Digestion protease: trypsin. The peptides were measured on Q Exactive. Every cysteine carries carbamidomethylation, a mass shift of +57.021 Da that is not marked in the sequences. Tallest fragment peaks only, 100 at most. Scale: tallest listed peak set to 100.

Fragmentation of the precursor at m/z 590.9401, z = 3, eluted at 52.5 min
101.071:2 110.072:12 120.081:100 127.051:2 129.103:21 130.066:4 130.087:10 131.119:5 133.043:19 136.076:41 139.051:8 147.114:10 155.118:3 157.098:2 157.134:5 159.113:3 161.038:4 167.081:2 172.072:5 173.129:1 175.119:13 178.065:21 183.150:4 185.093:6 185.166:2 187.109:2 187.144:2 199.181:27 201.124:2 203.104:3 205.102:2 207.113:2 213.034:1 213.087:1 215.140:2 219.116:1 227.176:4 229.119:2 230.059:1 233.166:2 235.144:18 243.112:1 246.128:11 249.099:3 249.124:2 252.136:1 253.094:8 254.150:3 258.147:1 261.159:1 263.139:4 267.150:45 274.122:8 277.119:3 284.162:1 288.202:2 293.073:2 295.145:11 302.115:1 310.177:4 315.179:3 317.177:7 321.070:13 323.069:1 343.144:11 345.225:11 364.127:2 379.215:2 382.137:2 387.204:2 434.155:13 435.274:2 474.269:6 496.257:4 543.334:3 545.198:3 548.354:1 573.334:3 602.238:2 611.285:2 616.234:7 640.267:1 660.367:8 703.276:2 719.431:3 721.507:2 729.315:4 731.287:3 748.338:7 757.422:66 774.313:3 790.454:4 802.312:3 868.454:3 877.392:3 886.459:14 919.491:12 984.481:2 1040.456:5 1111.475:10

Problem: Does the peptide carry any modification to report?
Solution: None.

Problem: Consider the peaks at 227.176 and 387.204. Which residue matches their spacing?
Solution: Taking the difference yields 160.028, in agreement with cysteine (C) with carbamidomethylation, residue mass 160.031.

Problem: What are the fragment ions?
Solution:
- 147.114: y1 +K
- 310.177: y2 +Y
- 496.257: y3 +W
- 611.285: y4 +D
- 748.338: y5 +H
- 877.392: y6 +E
- 1040.456: y7 +Y
- 1111.475: y8 +A
- 227.176: b2 +LL
- 387.204: b3 +C
- 129.103: y1-H2O
- 130.087: y1-NH3
- 199.181: a2
- 110.072: imm(H)
- 133.043: imm(C(cam))
- 136.076: imm(Y)

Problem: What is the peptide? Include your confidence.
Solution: LLCCLAYEHDWYK, probability 99%
Looks chimeric with: FFEPSVEGLR [z=2] - y1 175.119, y2 288.202, b2 295.145, y3 345.225, y4 474.269, y5 573.334, y6 660.367, y7 757.422